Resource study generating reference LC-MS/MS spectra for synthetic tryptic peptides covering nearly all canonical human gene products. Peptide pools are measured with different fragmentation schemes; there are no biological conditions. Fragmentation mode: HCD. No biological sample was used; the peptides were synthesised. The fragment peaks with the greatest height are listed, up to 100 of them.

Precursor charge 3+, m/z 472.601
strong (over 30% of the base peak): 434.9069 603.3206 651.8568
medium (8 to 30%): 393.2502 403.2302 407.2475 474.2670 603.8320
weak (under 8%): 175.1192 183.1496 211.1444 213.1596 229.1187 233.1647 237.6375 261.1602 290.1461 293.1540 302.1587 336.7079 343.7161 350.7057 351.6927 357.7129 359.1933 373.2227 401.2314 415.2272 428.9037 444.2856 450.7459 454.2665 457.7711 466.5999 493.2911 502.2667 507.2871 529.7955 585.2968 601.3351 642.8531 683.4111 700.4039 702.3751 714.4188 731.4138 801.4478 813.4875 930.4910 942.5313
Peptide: IPFKEVVEAIDR 99%
Calculated mass: 1414.7820 Da
Explained intensity: 74%
Bonds covered: 11 of 11
Residues the ladder does not order: none
Ion assignments: 175.1192 (y1), 290.1461 (y2), 403.2302 (y3), 474.2670 (y4), 237.6375 (y4(2+)), 302.1587 (y5(2+)), 702.3751 (y6), 351.6927 (y6(2+)), 801.4478 (y7), 401.2314 (y7(2+)), 930.4910 (y8), 529.7955 (y9(2+)), 651.8568 (y11(2+)), 434.9069 (y11(3+)), 211.1444 (b2), 714.4188 (b6), 357.7129 (b6(2+)), 813.4875 (b7), 407.2475 (b7(2+)), 942.5313 (b8), 507.2871 (b9(2+)), 585.2968 (y5-18), 293.1540 (y5-18(2+)), 642.8531 (y11-18(2+)), 183.1496 (a2), 466.5999 (prec-18(3+)), 229.1187 (int(EV)), 373.2227 (int(PFK)), 502.2667 (int(PFKE)), 601.3351 (int(PFKEV)), 700.4039 (int(PFKEVV))